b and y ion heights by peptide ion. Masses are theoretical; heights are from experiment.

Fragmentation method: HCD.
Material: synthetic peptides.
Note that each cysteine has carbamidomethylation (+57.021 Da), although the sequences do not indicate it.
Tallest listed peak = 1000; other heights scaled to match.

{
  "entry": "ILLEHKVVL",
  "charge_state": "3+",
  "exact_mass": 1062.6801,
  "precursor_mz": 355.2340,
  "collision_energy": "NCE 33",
  "productMz": [132.102,227.175,231.170,298.200,303.684,330.239,362.721,419.263,458.334,475.805,595.393,606.361,724.435,734.456,833.524,837.519],
  "h": [1000,753,478,340,14,16,109,285,445,63,492,41,248,64,22,93],
  "ion": ["y1+","b2+","y2+","y5++","b5++","y3+","y6++","y7++","y4+","y8++","y5+","b5+","y6+","b6+","b7+","y7+"]
}

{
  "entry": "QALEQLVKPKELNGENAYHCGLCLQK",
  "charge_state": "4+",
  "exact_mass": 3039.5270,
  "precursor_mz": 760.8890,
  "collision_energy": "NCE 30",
  "productMz": [147.113,200.103,275.171,313.187,388.255,442.230,508.244,548.286,570.288,589.776,625.294,682.316,711.007,718.392,753.705,775.348,786.728,824.423,832.369,867.109,878.422,888.911,910.123,947.818,953.433,971.497,1015.481,1017.480,1066.007,1130.054,1178.545,1179.588],
  "h": [508,562,240,358,92,246,485,246,53,175,67,214,880,459,542,255,436,482,459,423,906,388,557,841,457,306,595,305,1000,104,194,197],
  "ion": ["y1+","b2+","y2+","b3+","y3+","b4+","y8++","y4+","b5+","y9++","y10++","y11++","y18+++","y6+","y19+++","y13++","y20+++","y21+++","y14++","y22+++","y7+","y15++","y23+++","y24+++","y16++","y25+++","y8+","y17++","y18++","y19++","y9+","y20++"]
}

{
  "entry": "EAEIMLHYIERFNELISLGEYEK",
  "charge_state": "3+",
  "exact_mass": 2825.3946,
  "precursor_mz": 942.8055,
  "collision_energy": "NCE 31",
  "productMz": [147.113,201.087,276.155,330.130,439.219,443.214,574.254,615.297,625.283,738.367,825.399,888.425,920.478,938.483,944.967,1001.509,1002.010,1051.567,1070.539,1127.081,1192.601,1194.599],
  "h": [855,460,393,1000,609,389,371,145,501,120,694,271,194,332,177,154,400,281,487,144,164,129],
  "ion": ["y1+","b2+","y2+","b3+","y3+","b4+","b5+","b10++","y5+","y6+","y7+","b14++","y15++","y8+","b15++","b16++","y16++","y9+","y17++","y18++","y19++","b20++"]
}

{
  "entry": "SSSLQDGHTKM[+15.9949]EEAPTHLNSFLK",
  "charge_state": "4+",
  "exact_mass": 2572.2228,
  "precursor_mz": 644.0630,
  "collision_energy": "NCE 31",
  "productMz": [147.113,175.071,260.197,262.103,375.187,429.745,480.269,511.585,528.795,564.314,608.340,633.652,652.660,691.002,693.357,721.424,722.996,733.688,766.874,771.383,800.393,829.404,881.446,959.531,978.486,1056.584],
  "h": [436,654,135,179,111,199,185,68,508,459,163,84,277,646,78,277,98,845,144,557,1000,168,89,120,80,321],
  "ion": ["y1+","b2+","y2+","b3+","b4+","y7++","y8++","y13+++","y9++","y10++","y5+","y16+++","y17+++","y18+++","y12++","y6+","b20+++","y19+++","y13++","y20+++","y21+++","y22+++","y15++","y8+","y17++","y9+"]
}

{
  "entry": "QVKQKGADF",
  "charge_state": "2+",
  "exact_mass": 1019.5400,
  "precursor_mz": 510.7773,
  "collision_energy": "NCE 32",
  "productMz": [166.086,281.113,397.214,446.748,537.267,665.325,793.420],
  "h": [513,332,132,1000,165,300,487],
  "ion": ["y1+","y2+","y7++","y8++","y5+","y6+","y7+"]
}

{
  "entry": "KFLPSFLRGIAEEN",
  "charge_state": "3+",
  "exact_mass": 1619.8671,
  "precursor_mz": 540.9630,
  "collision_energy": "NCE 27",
  "productMz": [133.061,262.103,276.171,389.255,391.146,462.183,495.300,523.811,573.340,580.353,615.872,680.393,720.408,744.914,788.390,833.492,989.593],
  "h": [863,79,42,171,16,18,58,28,27,275,386,718,34,1000,10,6,4],
  "ion": ["y1+","y2+","b2+","b3+","y3+","y4+","b8++","b9++","b5+","b10++","b11++","b12++","b6+","b13++","y7+","b7+","b8+"]
}

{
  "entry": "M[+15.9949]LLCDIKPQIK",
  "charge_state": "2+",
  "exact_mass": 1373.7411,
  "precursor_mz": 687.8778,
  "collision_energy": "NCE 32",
  "productMz": [147.113,260.197,261.127,374.211,388.255,421.261,485.308,501.276,534.241,557.818,613.403,649.268,726.487,762.352,841.514,890.447,1001.545,1114.629,1227.713],
  "h": [138,135,514,478,21,9,1000,135,27,214,229,112,182,41,226,15,581,354,33],
  "ion": ["y1+","y2+","b2+","b3+","y3+","y7++","y4+","y8++","b4+","y9++","y5+","b5+","y6+","b6+","y7+","b7+","y8+","y9+","y10+"]
}

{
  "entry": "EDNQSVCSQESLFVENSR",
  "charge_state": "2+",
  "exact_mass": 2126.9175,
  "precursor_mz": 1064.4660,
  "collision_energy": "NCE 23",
  "productMz": [175.119,262.151,376.194,487.178,505.237,574.210,604.305,673.279,751.373,833.309,864.457,885.410,942.431,951.489,1080.532,1177.443,1208.591,1295.623,1377.559,1455.653,1524.627,1554.722,1623.696,1641.754],
  "h": [33,125,352,177,1000,127,616,286,925,129,188,51,200,427,319,202,178,339,180,778,128,109,130,180],
  "ion": ["y1+","y2+","y3+","b4+","y4+","b5+","y5+","b6+","y6+","b7+","y7+","y15++","y16++","y8+","y9+","b10+","y10+","y11+","b12+","y12+","b13+","y13+","b14+","y14+"]
}

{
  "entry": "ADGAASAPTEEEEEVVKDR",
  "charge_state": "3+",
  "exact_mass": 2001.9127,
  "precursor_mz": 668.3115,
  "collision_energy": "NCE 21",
  "productMz": [175.119,187.071,244.093,315.130,386.167,418.241,473.199,517.309,544.236,631.299,681.823,730.349,745.420,765.868,809.384,844.902,871.379,880.421,908.932,966.445],
  "h": [25,140,229,313,177,12,72,8,78,8,10,848,9,413,999,1000,9,98,281,22],
  "ion": ["y1+","b2+","b3+","b4+","b5+","y3+","b6+","y4+","b7+","y10++","y11++","y12++","y6+","y13++","y14++","y15++","b10+","y16++","y17++","y18++"]
}

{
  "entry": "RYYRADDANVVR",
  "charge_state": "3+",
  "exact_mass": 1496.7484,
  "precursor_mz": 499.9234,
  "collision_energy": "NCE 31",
  "productMz": [175.119,274.187,320.172,413.204,470.717,487.299,506.236,558.336,563.257,612.791,662.326,671.331,673.363,788.390],
  "h": [363,67,104,1000,452,84,54,305,142,303,198,160,594,47],
  "ion": ["y1+","y2+","b2+","b6++","b7++","y4+","b8++","y5+","b9++","b10++","b11++","y11++","y6+","y7+"]
}

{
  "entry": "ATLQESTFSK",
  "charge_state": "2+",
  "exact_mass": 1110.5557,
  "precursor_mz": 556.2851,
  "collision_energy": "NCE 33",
  "productMz": [147.113,173.092,234.145,381.213,413.701,470.243,482.261,569.293,698.336,826.394,939.478,1040.526],
  "h": [137,369,305,249,41,53,187,488,1000,849,560,61],
  "ion": ["y1+","b2+","y2+","y3+","y7++","y8++","y4+","y5+","y6+","y7+","y8+","y9+"]
}

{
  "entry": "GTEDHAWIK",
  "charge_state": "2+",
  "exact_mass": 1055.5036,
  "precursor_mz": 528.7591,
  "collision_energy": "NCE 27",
  "productMz": [147.113,159.076,260.197,288.119,327.690,385.203,403.146,446.276,449.725,500.248,517.313,540.205,611.242,654.372,769.399,797.321,898.442,910.405],
  "h": [1000,342,451,63,66,130,56,234,466,583,329,202,374,388,549,833,797,852],
  "ion": ["y1+","b2+","y2+","b3+","y5++","y6++","b4+","y3+","y7++","y8++","y4+","b5+","b6+","y5+","y6+","b7+","y7+","b8+"]
}

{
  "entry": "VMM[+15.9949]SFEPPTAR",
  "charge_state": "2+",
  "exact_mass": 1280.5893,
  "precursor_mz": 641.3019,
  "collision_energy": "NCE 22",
  "productMz": [175.119,231.116,378.152,444.257,465.184,526.247,541.309,591.768,612.252,670.352,741.295,817.420,904.452,1051.488],
  "h": [66,51,214,21,114,345,1000,258,97,412,293,248,424,122],
  "ion": ["y1+","b2+","b3+","y4+","b4+","y9++","y5+","y10++","b5+","y6+","b6+","y7+","y8+","y9+"]
}

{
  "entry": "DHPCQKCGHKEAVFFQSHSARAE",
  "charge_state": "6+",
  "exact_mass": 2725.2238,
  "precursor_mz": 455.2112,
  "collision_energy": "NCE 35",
  "productMz": [127.050,148.060,188.103,219.098,253.093,335.667,344.833,350.146,375.199,379.183,393.856,416.850,443.212,446.236,459.864,483.543,510.177,516.566,516.747,533.268,590.281,670.327,724.812,757.359,774.346,885.417],
  "h": [6,288,10,26,1000,210,11,17,34,193,16,9,169,138,20,68,11,46,368,429,144,147,27,205,17,36],
  "ion": ["b2++","y1+","y3++","y2+","b2+","y6++","y9+++","b3+","y3+","y7++","y10+++","b10+++","y8++","y4+","b11+++","b12+++","b4+","b13+++","y9++","y5+","y10++","y6+","b12++","y7+","b13++","y8+"]
}